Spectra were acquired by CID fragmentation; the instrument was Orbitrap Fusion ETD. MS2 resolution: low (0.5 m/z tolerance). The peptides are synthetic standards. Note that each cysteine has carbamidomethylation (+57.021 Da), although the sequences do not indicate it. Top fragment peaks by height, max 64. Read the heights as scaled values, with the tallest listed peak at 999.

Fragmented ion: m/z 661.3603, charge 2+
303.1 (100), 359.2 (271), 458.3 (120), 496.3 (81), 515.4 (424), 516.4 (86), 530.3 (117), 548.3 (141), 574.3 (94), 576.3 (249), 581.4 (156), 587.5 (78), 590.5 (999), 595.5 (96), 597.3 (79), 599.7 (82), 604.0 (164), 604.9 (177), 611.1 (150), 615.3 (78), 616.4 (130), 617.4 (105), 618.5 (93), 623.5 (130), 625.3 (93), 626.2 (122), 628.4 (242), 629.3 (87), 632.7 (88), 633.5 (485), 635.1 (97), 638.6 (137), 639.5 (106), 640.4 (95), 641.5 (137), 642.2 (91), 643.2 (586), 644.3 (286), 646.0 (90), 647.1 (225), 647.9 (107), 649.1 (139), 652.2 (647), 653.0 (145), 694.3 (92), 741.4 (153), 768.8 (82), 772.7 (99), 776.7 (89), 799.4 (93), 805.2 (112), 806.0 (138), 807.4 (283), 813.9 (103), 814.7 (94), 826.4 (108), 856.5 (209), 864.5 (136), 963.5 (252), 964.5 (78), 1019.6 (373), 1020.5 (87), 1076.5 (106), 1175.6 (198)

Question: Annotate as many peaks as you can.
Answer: 359.2 is y3 +LVK, 458.3 is y4 +V, 515.4 is y5 +G, 628.4 is y6 +L, 741.4 is y7 +L, 856.5 is y8 +D, 1019.6 is y9 +Y, 590.5 is y10++ +C, 303.1 is b3 +AAC, 694.3 is b6 +YDL, 807.4 is b7 +L, 864.5 is b8 +G, 963.5 is b9 +V, 1076.5 is b10 +L, 1175.6 is b11 +V, 652.2 is precursor-H2O++, 516.4 is y5 13C, 629.3 is y6 13C, 964.5 is b9 13C, 1020.5 is y9 13C

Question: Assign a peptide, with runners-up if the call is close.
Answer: {"AACYDLLGVLVK": "99%"}